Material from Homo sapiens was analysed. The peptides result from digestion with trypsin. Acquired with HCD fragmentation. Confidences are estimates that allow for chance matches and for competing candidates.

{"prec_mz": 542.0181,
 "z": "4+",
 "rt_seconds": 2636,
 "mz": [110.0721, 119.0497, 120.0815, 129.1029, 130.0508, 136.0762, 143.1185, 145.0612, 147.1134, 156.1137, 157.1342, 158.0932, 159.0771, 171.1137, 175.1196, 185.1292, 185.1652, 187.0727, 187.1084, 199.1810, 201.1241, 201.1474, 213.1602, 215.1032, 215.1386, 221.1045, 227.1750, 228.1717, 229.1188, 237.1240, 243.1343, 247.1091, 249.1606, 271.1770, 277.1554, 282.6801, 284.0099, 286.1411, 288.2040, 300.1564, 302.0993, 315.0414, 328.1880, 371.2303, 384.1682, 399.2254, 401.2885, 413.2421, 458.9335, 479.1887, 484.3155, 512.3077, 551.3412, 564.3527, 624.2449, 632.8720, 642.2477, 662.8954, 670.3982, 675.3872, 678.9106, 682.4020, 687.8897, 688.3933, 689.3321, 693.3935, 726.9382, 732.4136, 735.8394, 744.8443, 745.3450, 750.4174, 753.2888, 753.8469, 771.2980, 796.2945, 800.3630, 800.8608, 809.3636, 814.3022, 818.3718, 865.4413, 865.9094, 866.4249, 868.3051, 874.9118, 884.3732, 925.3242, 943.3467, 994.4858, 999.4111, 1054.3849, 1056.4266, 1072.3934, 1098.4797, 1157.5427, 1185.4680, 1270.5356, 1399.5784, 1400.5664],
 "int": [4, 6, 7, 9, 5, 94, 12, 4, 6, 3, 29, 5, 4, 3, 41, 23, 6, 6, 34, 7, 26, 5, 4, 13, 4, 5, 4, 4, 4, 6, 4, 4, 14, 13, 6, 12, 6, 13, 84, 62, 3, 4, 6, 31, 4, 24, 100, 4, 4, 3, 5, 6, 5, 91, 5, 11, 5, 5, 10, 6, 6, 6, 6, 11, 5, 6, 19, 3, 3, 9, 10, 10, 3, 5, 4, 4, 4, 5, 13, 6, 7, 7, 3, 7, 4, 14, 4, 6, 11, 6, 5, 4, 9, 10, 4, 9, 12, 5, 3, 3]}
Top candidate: LADVLEETHYEN[Deamidated]GEYIIR
Chance of being right: 99%
Lower-ranked matches: none found
Monoisotopic mass: 2164.0324 Da | Mass error: +5.0 ppm | Source protein: cGMP-dependent protein kinase 1 (PRKG1, Q13976) | Precursor neutral mass: 2164.043 Da | Residues the ladder does not order: L1-A2, E6-H9
What each peak is:
| m/z | ion |
|---|---|
| 175.1196 | y1 |
| 288.2040 | y2 |
| 401.2885 | y3 |
| 201.1474 | y3(2+) |
| 564.3527 | y4 |
| 282.6801 | y4(2+) |
| 693.3935 | y5 |
| 750.4174 | y6 |
| 865.4413 | y7 |
| 994.4858 | y8 |
| 1157.5427 | y9 |
| 185.1292 | b2 |
| 300.1564 | b3 |
| 399.2254 | b4 |
| 512.3077 | b5 |
| 158.0932 | y1-17 |
| 271.1770 | y2-17 |
| 675.3872 | y5-18 |
| 732.4136 | y6-18 |
| 689.3321 | y11-18(2+) |
| 753.8469 | y12-18(2+) |
| 818.3718 | y13-18(2+) |
| 874.9118 | y14-18(2+) |
| 157.1342 | a2 |
| 371.2303 | a4 |
| 484.3155 | a5 |
| 159.0771 | int AD-28 |
| 185.1652 | int VL-28 |
| 187.0727 | int AD |
| 187.1084 | int DV-28 |
| 199.1810 | int II-28 |
| 213.1602 | int VL |
| 215.1032 | int DV |
| 215.1386 | int LE-28 |
| 227.1750 | int II |
| 243.1343 | int LE |
| 249.1606 | int YI-28 |
| 277.1554 | int YI |
| 286.1411 | int ADV |
| 302.0993 | int EN[Deamidated]G |
| 328.1880 | int DVL |
| 110.0721 | imm. H |
| 136.0762 | imm. Y |